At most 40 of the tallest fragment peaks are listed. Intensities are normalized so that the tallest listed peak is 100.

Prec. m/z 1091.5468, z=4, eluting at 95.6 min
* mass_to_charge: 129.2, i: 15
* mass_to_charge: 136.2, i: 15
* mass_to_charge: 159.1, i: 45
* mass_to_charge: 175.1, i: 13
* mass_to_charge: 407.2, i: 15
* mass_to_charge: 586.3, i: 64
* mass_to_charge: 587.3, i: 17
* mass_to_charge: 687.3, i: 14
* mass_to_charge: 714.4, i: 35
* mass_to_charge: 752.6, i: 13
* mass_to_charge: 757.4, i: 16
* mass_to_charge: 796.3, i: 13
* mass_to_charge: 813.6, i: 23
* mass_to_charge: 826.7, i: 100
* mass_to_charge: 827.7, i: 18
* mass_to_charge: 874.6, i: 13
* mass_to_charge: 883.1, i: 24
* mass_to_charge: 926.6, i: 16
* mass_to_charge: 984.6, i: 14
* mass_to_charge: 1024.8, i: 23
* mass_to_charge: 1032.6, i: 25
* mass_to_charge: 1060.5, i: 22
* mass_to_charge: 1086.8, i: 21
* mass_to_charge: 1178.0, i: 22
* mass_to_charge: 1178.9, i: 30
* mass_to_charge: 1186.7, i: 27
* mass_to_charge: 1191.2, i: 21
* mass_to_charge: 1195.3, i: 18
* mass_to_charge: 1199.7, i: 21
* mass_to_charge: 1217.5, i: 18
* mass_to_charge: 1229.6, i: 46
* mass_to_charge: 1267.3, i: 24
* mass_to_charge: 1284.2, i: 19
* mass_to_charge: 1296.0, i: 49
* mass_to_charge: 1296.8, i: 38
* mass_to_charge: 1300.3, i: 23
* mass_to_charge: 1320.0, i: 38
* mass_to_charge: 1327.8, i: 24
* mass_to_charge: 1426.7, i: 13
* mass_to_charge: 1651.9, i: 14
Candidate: QHEDFVWLHDTLIETTDYAGLIIPPAPTKPDFDGPREK with an M+1 precursor
Confidence: about even, 40%
Next best: Q(deam)HEDFVWLHDTLIETTDYAGLIIPPAPTKPDFDGPREK, less likely, 10%
Deamidation and a 13C precursor both add about 1 Da.
Marked peaks (first sequence): 586.3 (y5+), 1060.5 (y9+), 1651.9 (y15+), 826.7 (y15++), 1024.8 (y19++), 1300.3 (y24++), 1186.7 (b20++), 129.2 (y1-H2O+), 1178.0 (b20-H2O++ or b20-NH3++), 1086.8 (precursor-H2O++++), 136.2 (Imm-Y), 159.1 (Imm-W), 587.3 (y5+ isotope)

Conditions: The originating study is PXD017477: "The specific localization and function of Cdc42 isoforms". The sample analysed here came from Homo sapiens. Sample details: strain: HEK; material: cell lysate; extract: GFP-Trap immunoprecipitation, on-bead trypsin/LysC digest; time: 2 days after transfection. Protease: trypsin. Precursors were fragmented using HCD; instrument: Orbitrap Fusion. Fragments were measured at unit resolution, so match them within 0.5 m/z.